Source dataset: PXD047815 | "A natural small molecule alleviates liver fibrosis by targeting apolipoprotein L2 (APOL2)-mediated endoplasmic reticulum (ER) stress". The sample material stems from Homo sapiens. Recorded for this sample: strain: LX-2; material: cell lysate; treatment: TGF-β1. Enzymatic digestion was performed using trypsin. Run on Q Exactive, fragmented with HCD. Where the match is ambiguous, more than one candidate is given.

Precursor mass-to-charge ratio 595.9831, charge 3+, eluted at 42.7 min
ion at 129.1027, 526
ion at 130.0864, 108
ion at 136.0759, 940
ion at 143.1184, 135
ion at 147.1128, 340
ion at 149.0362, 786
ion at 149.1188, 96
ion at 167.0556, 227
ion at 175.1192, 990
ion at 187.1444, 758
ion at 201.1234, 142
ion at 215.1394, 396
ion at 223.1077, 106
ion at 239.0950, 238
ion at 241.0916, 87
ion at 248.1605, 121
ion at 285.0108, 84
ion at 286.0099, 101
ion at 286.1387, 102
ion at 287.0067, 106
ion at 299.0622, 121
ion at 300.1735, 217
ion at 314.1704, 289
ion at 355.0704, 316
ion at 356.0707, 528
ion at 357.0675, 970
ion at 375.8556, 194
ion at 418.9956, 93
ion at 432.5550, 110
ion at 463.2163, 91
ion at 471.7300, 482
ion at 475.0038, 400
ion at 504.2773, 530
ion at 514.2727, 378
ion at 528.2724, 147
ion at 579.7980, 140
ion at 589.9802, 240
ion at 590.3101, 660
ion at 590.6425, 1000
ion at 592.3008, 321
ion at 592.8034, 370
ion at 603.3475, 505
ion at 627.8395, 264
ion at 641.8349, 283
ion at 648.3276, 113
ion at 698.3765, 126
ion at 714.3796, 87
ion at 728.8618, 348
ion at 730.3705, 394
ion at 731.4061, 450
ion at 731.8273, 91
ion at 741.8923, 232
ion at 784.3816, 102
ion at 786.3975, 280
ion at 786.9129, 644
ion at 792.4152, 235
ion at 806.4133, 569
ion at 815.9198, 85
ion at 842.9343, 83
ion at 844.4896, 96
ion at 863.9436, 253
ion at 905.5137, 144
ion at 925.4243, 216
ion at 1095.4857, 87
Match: RRANENSNIQVLSER - very high
Explained intensity: 41% | Bonds covered: 8 of 14 | Protein's organism: Homo sapiens | Neutral mass: 1784.927 Da
Explained peaks:
  590.6425 prec-NH3+++ isotope
  175.1192 y1
  590.3101 prec-NH3+++
  806.4133 b14++
  504.2773 y4
  603.3475 y5
  471.7300 b8++
  731.4061 y6
  592.8034 b10++ isotope
  728.8618 y13-NH3++
  592.3008 b10++
  314.1704 b5++
  641.8349 b11++
  589.9802 prec-H2O+++
  741.8923 b13++
  925.4243 b8-NH3
  528.2724 b9++
  698.3765 b12++
  844.4896 y7
  463.2163 b8-NH3++
  714.3796 y6-NH3